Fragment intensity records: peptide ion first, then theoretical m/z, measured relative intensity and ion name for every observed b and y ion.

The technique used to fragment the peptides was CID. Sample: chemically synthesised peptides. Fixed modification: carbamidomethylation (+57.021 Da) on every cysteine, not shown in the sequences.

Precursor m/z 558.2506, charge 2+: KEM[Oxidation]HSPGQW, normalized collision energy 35
205.097 40 y1
258.145 10 b2
315.139 50 b5^2
333.156 30 y2
390.177 20 y3
392.176 30 b7^2
405.180 30 b3
456.206 999 b8^2
487.230 450 y4
494.203 20 y8^2
542.239 190 b4
574.262 150 y5
629.271 340 b5
711.321 50 y6
726.324 20 b6
783.345 50 b7
858.356 30 y7
911.404 100 b8
987.399 40 y8

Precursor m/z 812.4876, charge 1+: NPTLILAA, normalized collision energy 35
313.151 10 b3
426.235 90 b4
500.344 10 y5
539.319 310 b5
652.403 569 b6
698.445 30 y7
723.440 999 b7

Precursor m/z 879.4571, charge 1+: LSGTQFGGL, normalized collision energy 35
359.193 16 b4
393.213 164 y4
487.251 704 b5
521.272 442 y5
622.320 180 y6
634.320 950 b6
679.341 557 y7
691.341 524 b7
748.362 999 b8
766.373 377 y8

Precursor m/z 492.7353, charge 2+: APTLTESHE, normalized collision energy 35
169.097 77 b2
270.145 77 b3
285.119 46 y2
372.151 138 y3
383.229 154 b4
408.690 138 y7^2
419.209 200 b8^2
457.217 999 y8^2
484.277 599 b5
501.194 61 y4
602.242 692 y5
613.319 77 b6
715.326 246 y6
816.373 507 y7
837.410 92 b8

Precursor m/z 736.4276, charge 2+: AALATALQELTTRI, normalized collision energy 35
288.203 29 y2
327.203 14 b4
389.251 43 y3
428.250 29 b5
490.298 128 y4
499.287 43 b6
573.330 43 y10^2
603.382 43 y5
608.848 14 y11^2
612.372 114 b7
665.390 86 y12^2
670.880 999 b13^2
700.909 71 y13^2
860.484 43 y7
869.473 43 b9
973.568 43 y8
982.557 185 b10
1044.605 71 y9
1083.604 143 b11
1145.652 29 y10
1184.652 29 b12

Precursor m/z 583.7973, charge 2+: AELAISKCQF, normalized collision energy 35
166.086 10 y1
201.087 150 b2
294.145 40 y2
314.171 280 b3
357.213 80 b7^2
385.208 450 b4
391.697 40 y6^2
427.215 30 y7^2
437.229 100 b8^2
454.175 230 y3
483.758 220 y8^2
498.292 509 b5
501.258 629 b9^2
548.279 10 y9^2
669.302 999 y5
713.419 100 b7
782.387 509 y6
853.424 270 y7
873.450 130 b8
966.508 110 y8
1001.508 180 b9

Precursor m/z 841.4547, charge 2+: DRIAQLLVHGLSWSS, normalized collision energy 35
272.135 20 b2
379.161 30 y3
385.219 10 b3
456.257 30 b4
466.193 20 y4
523.809 120 b9^2
552.320 330 b10^2
579.277 20 y5
584.315 80 b5
608.862 370 b11^2
636.299 70 y6
652.378 240 b12^2
697.399 180 b6
705.891 40 y13^2
745.417 180 b13^2
773.358 699 y7
783.941 400 y14^2
788.933 300 b14^2
810.483 450 b7
872.426 200 y8
909.552 999 b8
985.510 100 y9
1046.611 619 b9
1098.594 60 y10
1103.632 90 b10
1216.716 160 b11
1226.653 20 y11
1297.690 20 y12
1303.748 50 b12
1410.774 20 y13

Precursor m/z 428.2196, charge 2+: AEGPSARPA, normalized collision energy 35
187.108 100 y2
201.087 420 b2
251.143 10 y5^2
258.108 120 b3
299.669 250 y6^2
328.180 999 y7^2
335.169 50 b7^2
343.209 120 y3
355.161 10 b4
383.696 30 b8^2
392.701 80 y8^2
414.246 70 y4
442.193 20 b5
501.278 80 y5
513.230 50 b6
598.331 210 y6
655.352 979 y7
669.331 140 b7

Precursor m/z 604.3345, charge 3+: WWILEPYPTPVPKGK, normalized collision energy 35
215.145 20 y4^2
313.205 40 y6^2
373.166 250 b2
412.255 190 y8^2
429.282 70 y4
486.250 110 b3
493.787 10 y9^2
542.313 320 y10^2
625.403 220 y6
663.377 340 y12^2
719.919 999 y13^2
726.451 30 y7
728.377 90 b5
804.435 20 b13^2
812.958 100 y14^2
823.504 180 y8
825.429 60 b6
832.945 130 b14^2
988.493 100 b7
1083.620 20 y10

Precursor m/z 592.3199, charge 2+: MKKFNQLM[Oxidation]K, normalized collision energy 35
260.143 340 b2
294.148 90 y2
388.238 60 b3
389.207 40 b6^2
407.232 90 y3
462.752 360 y7^2
519.267 160 b8^2
526.800 260 y8^2
535.291 280 y4
649.334 350 y5
777.408 90 b6
796.402 679 y6
890.492 140 b7
924.497 999 y7
1037.527 170 b8
1052.592 40 y8

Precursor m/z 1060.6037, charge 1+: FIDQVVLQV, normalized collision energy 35
376.187 40 b3
458.297 10 y4
504.245 40 b4
557.366 20 y5
603.314 210 b5
685.424 150 y6
702.382 539 b6
800.451 20 y7
815.466 779 b7
943.525 999 b8

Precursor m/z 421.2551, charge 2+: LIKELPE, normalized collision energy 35
148.060 10 y1
227.175 270 b2
242.660 10 b4^2
245.113 519 y2
347.729 130 b6^2
355.270 40 b3
358.197 20 y3
364.713 50 y6^2
484.313 20 b4
487.240 20 y4
597.397 450 b5
615.335 999 y5
694.450 30 b6
728.419 70 y6